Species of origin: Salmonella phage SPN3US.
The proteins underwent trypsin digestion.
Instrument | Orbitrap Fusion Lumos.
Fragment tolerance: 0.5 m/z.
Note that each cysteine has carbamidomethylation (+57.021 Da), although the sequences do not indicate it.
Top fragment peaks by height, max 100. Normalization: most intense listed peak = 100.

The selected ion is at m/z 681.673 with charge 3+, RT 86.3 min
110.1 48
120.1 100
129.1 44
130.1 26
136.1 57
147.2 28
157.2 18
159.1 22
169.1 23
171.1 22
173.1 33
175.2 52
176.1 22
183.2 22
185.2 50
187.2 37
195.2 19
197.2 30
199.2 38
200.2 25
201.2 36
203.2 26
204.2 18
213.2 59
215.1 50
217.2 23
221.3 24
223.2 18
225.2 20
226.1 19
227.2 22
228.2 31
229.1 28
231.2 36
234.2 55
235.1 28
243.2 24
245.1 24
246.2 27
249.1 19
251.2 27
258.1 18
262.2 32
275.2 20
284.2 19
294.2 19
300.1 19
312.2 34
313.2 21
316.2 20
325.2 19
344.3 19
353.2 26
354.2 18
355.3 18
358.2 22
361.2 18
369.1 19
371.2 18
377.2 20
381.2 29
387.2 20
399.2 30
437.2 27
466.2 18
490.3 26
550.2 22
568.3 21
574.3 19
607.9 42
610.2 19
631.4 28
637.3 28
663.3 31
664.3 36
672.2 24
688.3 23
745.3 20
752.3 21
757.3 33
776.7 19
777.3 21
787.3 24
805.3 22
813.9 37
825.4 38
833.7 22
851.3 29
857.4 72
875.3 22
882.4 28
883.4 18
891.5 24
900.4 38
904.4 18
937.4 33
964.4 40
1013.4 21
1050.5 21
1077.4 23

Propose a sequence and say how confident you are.
ETVSLDALHILVM[Oxidation]DEADR (firm)

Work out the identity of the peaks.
[(110.1, "Imm-H"), (157.2, "y1-H2O"), (175.2, "y1"), (203.2, "a2"), (213.2, "b2-H2O"), (231.2, "b2"), (312.2, "b3-H2O"), (361.2, "y3"), (399.2, "b4-H2O"), (490.3, "y4"), (607.9, "y10^2"), (664.3, "y11^2"), (752.3, "y6"), (757.3, "y13^2"), (777.3, "b14^2"), (813.9, "y14^2"), (851.3, "y7"), (857.4, "y15^2"), (964.4, "y8"), (1077.4, "y9")]

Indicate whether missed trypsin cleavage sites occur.
Zero.